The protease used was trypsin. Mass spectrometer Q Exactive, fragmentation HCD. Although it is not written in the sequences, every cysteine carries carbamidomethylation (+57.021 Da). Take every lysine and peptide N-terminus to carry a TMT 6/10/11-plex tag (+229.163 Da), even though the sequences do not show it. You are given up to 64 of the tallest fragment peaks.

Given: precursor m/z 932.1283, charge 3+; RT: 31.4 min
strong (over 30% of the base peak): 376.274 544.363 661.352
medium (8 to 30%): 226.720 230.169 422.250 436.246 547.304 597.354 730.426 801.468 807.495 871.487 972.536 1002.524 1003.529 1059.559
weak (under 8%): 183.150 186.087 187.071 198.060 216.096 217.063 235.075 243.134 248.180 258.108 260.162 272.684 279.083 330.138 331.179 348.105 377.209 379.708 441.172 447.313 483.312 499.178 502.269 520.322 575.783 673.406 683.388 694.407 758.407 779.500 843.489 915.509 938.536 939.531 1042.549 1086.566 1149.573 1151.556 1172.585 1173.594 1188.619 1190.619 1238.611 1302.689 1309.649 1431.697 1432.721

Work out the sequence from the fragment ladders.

A precursor at m/z 932.1283 with charge 3+ means a neutral mass of 2793.363 Da.

The y ions, taken from the C-terminus, build up from water plus a proton (19.018):
y1 376.274: +357.256 = K(+229.16)
y2 447.313: +71.039 = A
y3 544.363: +97.050 = P
y4 673.406: +129.043 = E
y5 730.426: +57.020 = G
y6 801.468: +71.042 = A
y7 915.509: +114.041 = N
y8 972.536: +57.027 = G
y9 1059.559: +87.023 = S
y10 1188.619: +129.060 = E
Between the last y ion and the whole peptide (MH+): 1605.75 = an unread stretch

For the b series, read from the N-terminus and start from a proton (1.007):
b1 377.209: +376.202 = M(+15.99) with the terminal +229.16
b3 547.304: +170.095 = perhaps A + V, or G + L/I (order unknown)
b4 661.352: +114.048 = N
b5 758.407: +97.055 = P
b6 871.487: +113.080 = L/I
b7 1002.524: +131.037 = M
b8 1149.573: +147.049 = M(+15.99)

From b 1149.573, y 1188.619 and the neutral mass: 457.19 = an unread stretch

These steps get as far as M[+15.9949][170.095]NPLMM[+15.9949][457.19]ESGNAGEPAK, leaving the gaps open. Any L could be I.

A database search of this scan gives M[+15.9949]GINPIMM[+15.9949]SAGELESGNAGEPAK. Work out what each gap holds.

170.095 Da is GI, whose residues add up to 170.106.
457.19 Da is SAGEL, whose residues add up to 457.217.
Its calculated mass is 2793.375 Da, and the precursor gives 2793.363.

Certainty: probable
Peak labels: 544.363 (y3), 661.352 (b4), 376.274 (y1), 871.487 (b6), 730.426 (y5), 597.354 (b4-CH4SO), 230.169 (tag ion), 1003.529 (b7 M+1), 807.495 (b6-CH4SO), 1002.524 (b7), 801.468 (y6), 1059.559 (y9), 547.304 (b3), 972.536 (y8), 673.406 (y4), 843.489 (a6), 243.134 (int. EL), 447.313 (y2), 1188.619 (y10), 915.509 (y7), 938.536 (b7-CH4SO), 483.312 (b3-CH4SO), 758.407 (b5), 258.108 (int. AGE), 187.071 (int. GE), 279.083 (int. MM[+15.9949]), 1042.549 (y9-NH3), 217.063 (int. M[+15.9949]S-H2O), 235.075 (int. M[+15.9949]S), 1172.585 (y21-NH3 2+), 330.138 (int. SGNA), 377.209 (b1), 694.407 (b5-CH4SO), 216.096 (int. SAG), 272.684 (y3 2+), 1149.573 (b8), 186.087 (int. NA)